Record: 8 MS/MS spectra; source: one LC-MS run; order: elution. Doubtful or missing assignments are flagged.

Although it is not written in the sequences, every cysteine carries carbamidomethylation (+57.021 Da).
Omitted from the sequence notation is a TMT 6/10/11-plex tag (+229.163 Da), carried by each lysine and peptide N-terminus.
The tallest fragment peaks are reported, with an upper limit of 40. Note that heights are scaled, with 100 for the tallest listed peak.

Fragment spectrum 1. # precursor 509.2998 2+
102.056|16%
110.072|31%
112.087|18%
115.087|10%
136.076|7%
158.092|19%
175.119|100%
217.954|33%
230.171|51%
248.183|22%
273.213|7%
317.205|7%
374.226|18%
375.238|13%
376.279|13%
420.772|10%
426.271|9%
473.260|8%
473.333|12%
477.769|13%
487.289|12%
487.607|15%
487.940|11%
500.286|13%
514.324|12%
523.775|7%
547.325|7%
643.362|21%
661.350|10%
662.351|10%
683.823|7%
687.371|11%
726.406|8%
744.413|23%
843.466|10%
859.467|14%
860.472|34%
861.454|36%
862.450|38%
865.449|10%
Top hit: GQVETVR
Estimated confidence: less likely
Fragment ions:
| m/z | ion |
|---|---|
| 102.056 | imm. E |
| 112.087 | imm. R-NH3 |
| 158.092 | y1-NH3 |
| 175.119 | y1 |
| 230.171 | intact tag |
| 375.238 | y3 |
| 500.286 | parent-H2O^2 |
| 514.324 | b3 |
| 643.362 | b4 |
| 726.406 | b5-H2O |
| 744.413 | b5 |
| 843.466 | b6 |

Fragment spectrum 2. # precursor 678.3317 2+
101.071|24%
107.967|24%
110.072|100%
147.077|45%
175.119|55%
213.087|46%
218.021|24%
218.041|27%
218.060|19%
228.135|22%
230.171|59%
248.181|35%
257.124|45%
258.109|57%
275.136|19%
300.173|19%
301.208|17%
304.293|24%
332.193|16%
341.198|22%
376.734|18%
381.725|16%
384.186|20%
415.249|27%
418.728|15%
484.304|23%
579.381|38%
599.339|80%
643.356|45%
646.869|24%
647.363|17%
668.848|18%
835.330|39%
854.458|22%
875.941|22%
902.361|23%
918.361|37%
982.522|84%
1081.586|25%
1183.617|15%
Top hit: unidentified

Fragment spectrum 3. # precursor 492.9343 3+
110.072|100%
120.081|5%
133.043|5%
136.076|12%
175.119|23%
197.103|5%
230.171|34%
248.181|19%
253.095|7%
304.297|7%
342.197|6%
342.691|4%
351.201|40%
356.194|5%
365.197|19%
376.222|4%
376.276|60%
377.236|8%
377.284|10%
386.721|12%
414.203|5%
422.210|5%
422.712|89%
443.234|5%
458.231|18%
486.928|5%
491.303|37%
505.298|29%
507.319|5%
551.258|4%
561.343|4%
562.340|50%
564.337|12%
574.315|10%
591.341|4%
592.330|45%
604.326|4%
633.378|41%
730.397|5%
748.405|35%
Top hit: unknown

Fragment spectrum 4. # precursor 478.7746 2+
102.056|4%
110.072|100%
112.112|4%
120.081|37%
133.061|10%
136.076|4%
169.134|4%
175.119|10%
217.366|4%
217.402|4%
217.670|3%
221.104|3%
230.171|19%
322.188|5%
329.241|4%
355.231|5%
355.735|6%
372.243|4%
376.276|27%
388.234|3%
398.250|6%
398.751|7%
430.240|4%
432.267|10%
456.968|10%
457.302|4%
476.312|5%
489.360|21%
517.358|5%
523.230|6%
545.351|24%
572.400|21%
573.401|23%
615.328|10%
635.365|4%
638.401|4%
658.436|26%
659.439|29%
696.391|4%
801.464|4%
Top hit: unassigned

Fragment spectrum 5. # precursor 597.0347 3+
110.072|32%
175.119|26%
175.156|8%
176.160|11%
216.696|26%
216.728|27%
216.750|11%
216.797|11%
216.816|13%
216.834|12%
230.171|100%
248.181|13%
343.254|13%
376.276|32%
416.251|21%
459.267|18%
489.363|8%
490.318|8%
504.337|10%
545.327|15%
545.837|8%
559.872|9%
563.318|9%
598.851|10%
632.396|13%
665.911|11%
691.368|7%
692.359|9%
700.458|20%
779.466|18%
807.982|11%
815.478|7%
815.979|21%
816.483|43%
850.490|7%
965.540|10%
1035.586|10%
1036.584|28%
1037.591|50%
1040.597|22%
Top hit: LEEMKPLNK
Estimated confidence: more likely than not
Fragment ions:
| m/z | ion |
|---|---|
| 230.171 | intact tag |
| 343.254 | b1 |
| 376.276 | y1 |
| 490.318 | y2 |
| 545.327 | b5^2 |
| 700.458 | y4 |

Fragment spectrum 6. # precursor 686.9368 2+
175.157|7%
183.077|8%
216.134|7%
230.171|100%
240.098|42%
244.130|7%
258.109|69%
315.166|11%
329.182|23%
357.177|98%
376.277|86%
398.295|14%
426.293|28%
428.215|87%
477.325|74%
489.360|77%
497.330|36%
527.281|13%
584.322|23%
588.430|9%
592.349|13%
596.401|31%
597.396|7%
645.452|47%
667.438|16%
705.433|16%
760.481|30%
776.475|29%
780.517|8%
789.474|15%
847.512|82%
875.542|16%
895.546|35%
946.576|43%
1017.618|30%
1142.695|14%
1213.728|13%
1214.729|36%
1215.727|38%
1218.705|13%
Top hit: no reliable match

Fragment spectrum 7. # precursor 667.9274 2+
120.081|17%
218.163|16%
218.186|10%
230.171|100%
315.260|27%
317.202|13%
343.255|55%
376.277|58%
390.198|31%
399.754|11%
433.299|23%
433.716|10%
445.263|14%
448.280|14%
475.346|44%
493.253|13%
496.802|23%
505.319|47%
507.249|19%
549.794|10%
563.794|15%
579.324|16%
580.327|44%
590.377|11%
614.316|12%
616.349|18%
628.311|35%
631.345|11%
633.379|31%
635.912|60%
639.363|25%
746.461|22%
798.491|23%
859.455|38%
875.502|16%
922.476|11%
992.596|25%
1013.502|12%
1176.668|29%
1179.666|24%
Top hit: LPPPPDIK
Estimated confidence: about even
Fragment ions:
| m/z | ion |
|---|---|
| 230.171 | intact tag |
| 315.260 | a1 |
| 343.255 | b1 |
| 376.277 | y1 |
| 399.754 | y5^2 |
| 448.280 | y6^2 |
| 496.802 | y7^2 |
| 798.491 | y5 |
| 992.596 | y7 |

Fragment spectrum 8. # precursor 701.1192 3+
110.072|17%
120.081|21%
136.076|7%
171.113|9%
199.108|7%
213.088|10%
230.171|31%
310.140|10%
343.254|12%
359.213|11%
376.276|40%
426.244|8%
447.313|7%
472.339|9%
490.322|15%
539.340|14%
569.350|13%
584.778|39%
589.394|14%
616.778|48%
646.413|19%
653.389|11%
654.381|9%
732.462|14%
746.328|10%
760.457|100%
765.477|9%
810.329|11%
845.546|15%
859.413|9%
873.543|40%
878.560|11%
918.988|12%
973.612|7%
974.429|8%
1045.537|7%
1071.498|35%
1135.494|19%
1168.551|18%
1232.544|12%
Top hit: GVLLAFAEQPIKK
Estimated confidence: about even
Other candidates: AEAKAPAKAQAK isolated at M+1 - less likely
Different peptides fit this precursor.
Fragment ions for the leading candidate:
| m/z | ion |
|---|---|
| 120.081 | imm. F |
| 230.171 | intact tag |
| 376.276 | y1 |
| 472.339 | y4^2 |

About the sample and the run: Organism: Rattus norvegicus. Sample conditions: material: adenohypophysis; multiplexed conditions: negative control and GnRH (gonadorelin) treated. Proteins were subjected to digestion with trypsin. Mass spectrometer: Q Exactive HF. Fragmentation method: HCD.